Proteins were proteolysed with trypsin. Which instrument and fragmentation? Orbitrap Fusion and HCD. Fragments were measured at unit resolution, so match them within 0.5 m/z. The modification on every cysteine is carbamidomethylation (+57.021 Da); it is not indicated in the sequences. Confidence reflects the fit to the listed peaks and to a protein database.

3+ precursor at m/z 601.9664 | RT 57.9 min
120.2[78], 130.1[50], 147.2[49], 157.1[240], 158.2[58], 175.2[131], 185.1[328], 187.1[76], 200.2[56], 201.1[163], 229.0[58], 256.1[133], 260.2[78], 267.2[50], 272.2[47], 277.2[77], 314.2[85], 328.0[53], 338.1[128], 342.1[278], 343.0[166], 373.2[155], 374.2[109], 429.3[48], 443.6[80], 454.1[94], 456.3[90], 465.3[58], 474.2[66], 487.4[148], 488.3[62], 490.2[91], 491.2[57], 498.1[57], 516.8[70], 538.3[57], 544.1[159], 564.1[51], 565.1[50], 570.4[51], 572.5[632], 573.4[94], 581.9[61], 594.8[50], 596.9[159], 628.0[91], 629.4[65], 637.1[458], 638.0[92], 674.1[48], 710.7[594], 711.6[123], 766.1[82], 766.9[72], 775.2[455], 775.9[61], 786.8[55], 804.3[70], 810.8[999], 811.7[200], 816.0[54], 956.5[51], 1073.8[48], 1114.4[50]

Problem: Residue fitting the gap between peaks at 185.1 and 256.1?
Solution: The observed gap, 71.0, agrees with the residue mass of alanine (A), 71.0.

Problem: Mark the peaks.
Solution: 175.2 is y1+ +R, 338.1 is y5++, 487.4 is y8++ +SPD, 544.1 is y9++ +L, 572.5 is y10++ +G, 637.1 is y11++ +E, 710.7 is y12++ +F, 775.2 is y13++ +E, 810.8 is y14++ +A, 185.1 is b2+ +AL, 256.1 is b3+ +A, 272.2 is y2-H2O+, 429.3 is y3-NH3+, 628.0 is y11-H2O++, 766.1 is y13-H2O++, 157.1 is a2+ or y1-H2O+, 120.2 is Imm-F

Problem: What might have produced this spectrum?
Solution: ALAEFEGLSPDEVRDR (confidence 99%)

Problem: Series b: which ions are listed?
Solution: b2 and b3.

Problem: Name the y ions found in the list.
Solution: y1, y5, y8, y9, y10, y11, y12, y13 and y14.